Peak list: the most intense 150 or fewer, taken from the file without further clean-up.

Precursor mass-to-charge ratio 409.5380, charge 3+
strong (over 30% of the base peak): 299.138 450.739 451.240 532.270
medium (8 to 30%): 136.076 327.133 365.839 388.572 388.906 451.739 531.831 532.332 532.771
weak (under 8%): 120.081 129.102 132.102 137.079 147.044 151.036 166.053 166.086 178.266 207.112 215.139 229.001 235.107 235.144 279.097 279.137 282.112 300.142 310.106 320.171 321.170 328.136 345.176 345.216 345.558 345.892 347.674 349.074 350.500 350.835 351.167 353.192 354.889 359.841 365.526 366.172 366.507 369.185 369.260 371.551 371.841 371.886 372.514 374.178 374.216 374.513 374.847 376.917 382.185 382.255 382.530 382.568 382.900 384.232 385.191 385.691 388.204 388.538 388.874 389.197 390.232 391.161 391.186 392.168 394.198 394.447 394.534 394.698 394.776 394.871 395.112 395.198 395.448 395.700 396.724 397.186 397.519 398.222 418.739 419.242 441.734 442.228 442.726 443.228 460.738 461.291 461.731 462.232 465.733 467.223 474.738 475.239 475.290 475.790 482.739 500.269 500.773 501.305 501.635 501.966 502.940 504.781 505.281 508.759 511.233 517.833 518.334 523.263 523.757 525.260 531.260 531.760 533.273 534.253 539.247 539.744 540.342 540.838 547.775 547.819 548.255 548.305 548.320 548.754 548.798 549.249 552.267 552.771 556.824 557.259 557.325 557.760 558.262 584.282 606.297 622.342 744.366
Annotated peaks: y1 +L = 132.10, y2 +M[+15.9949] = 279.14, y6 2+ = 394.20, y7 2+ +L = 450.74, y8 2+ +Y = 532.27, b2 +YY = 327.13, b7 2+ = 474.74, b8 2+ +M[+15.9949] = 548.26, y2-CH4SO = 215.14, y6-H2O 2+ = 385.19, y7-CH4SO 2+ = 418.74, y7-H2O 2+ = 441.73, y7-NH3 2+ = 442.23, y8-CH4SO 2+ = 500.27, y8-H2O 2+ = 523.26, y8-NH3 2+ = 523.76, b7-H2O 2+ = 465.73, b8-H2O 2+ = 539.25, b8-NH3 2+ = 539.74, a2 = 299.14, precursor-CH4SO 3+ = 388.20, int LNR = 384.23, Imm-Y = 136.08, Imm-Y M+1 = 137.08, a2 M+1 = 300.14, b2 M+1 = 328.14, y6-H2O 2+ M+1 = 385.69, precursor-CH4SO 3+ M+1 = 388.54, precursor-CH4SO 3+ M+2 = 388.87, y6 2+ M+1 = 394.70, y7-CH4SO 2+ M+1 = 419.24, y7-NH3 2+ M+1 = 442.73, y7-NH3 2+ M+2 = 443.23, y7 2+ M+1 = 451.24, y7 2+ M+2 = 451.74, b7 2+ M+1 = 475.24, y8-CH4SO 2+ M+1 = 500.77, y8 2+ M+1 = 532.77, y8 2+ M+2 = 533.27, b8 2+ M+1 = 548.75
Putative peptide: YYLNRTHM[+15.9949]L (0.99)
PTMs: oxidation on M8
Molecular formula: C55H83N15O15S
Calculated mass: 1225.5914 Da
Mass error: +0.6 ppm
Bonds covered: 5 of 8
Source protein: Phenylalanine--tRNA ligase, mitochondrial (FARS2, O95363)
Protein positions: 144-152
Neutral mass: 1225.592 Da

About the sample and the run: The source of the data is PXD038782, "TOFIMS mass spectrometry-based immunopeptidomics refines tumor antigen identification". The sample originates from Homo sapiens. Sample conditions: extract: HLA ligand immunoaffinity purification; method: Orbitrap Fusion Lumos DDA. Take into account that no protease digestion was applied to these peptides. Ion dissociation was performed by CID.